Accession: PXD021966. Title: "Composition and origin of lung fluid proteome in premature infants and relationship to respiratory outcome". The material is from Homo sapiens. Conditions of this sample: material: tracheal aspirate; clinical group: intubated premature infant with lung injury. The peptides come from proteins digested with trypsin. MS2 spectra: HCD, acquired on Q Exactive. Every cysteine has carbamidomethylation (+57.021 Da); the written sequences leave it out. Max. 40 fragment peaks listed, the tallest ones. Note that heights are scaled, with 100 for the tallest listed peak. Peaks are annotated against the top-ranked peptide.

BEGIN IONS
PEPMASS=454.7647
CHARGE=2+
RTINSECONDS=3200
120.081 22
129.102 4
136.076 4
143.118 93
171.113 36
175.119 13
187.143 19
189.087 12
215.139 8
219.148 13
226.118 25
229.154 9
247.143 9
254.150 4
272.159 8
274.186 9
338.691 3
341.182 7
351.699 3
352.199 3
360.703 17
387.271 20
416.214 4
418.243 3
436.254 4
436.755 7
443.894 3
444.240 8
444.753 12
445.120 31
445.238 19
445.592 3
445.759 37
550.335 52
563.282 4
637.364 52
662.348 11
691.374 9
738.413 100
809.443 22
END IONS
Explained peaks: 136.076 = immonium Y, 143.118 = a2, 171.113 = b2, 175.119 = y1, 187.143 = internal LT-CO, 189.087 = internal TS, 215.139 = internal LT, 254.150 = b3-H2O, 272.159 = b3, 274.186 = y2, 341.182 = b4-H2O, 360.703 = y6-H2O++, 387.271 = y3, 445.759 = prec-H2O++, 550.335 = y4, 637.364 = y5, 738.413 = y6
Sequence: GLTSYLVR
Estimated confidence: firm
Formula: C41H69N11O12
Monoisotopic mass: 907.5127 Da
Precursor error: +2.3 ppm
Intensity explained: 68%
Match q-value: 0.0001
From protein: Neutrophil gelatinase-associated lipocalin (LCN2, P80188)
Termini: one end was not made by the enzyme
Order not shown by the fragments: G1-L2